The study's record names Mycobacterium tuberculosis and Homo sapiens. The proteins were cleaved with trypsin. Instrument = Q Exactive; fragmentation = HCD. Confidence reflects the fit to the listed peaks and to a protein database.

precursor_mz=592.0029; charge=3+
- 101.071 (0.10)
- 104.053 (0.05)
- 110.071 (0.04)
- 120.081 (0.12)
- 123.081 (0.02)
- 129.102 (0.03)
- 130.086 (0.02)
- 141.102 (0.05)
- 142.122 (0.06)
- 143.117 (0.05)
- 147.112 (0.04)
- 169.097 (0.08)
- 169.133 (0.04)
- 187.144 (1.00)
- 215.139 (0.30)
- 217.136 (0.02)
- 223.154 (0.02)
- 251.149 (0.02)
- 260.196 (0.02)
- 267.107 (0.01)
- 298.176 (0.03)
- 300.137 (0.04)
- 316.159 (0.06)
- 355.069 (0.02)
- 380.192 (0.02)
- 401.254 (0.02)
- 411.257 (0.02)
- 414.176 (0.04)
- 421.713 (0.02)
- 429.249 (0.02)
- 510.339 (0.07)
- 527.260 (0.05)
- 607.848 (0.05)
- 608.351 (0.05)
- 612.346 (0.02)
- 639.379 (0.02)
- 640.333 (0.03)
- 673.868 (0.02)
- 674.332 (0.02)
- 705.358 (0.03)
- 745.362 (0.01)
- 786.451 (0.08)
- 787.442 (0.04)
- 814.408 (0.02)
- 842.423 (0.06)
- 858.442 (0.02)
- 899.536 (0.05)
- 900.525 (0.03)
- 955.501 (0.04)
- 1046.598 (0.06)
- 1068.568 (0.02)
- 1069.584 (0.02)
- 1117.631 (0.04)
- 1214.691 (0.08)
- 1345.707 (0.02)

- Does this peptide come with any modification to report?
  None to report.

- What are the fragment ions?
  147.112 -> y(1) +K, 260.196 -> y(2) +I, 187.144 -> y(3) 2+ +I, 510.339 -> y(4) +H, 639.379 -> y(5) +E, 786.451 -> y(6) +F, 899.536 -> y(7) +I, 1046.598 -> y(8) +F, 1117.631 -> y(9) +A, 1214.691 -> y(10) +P, 607.848 -> y(10) 2+, 215.139 -> b(2) +TI, 129.102 -> y(1)-H2O, 130.086 -> y(1)-NH3, 298.176 -> b(3)-H2O, 411.257 -> b(4)-H2O, 141.102 -> int(PA-CO), 169.097 -> int(PA), 223.154 -> int(HI-CO), 251.149 -> int(HI), 267.107 -> int(EH), 300.137 -> int(MPA), 380.192 -> int(EHI), 414.176 -> int(FEH), 429.249 -> int(PAFI), 527.260 -> int(IFEH), 705.358 -> int(PAFIFE), 104.053 -> imm(M), 110.071 -> imm(H), 120.081 -> imm(F), 608.351 -> y(10) 2+ M+1

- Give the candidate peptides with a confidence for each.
  - TITIMPAFIFEHIIK, 99%

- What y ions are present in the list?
  y1, y2, y3, y4, y5, y6, y7, y8, y9 and y10.

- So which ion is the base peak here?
  The peak at m/z 187.144 belongs to y(3) 2+, i.e. the last 3 residues (IIK), charge 2+.

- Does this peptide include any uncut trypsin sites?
  No missed sites.

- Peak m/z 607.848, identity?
  m/z 607.848 is y(10) 2+: the last 10 residues (PAFIFEHIIK), charge 2+.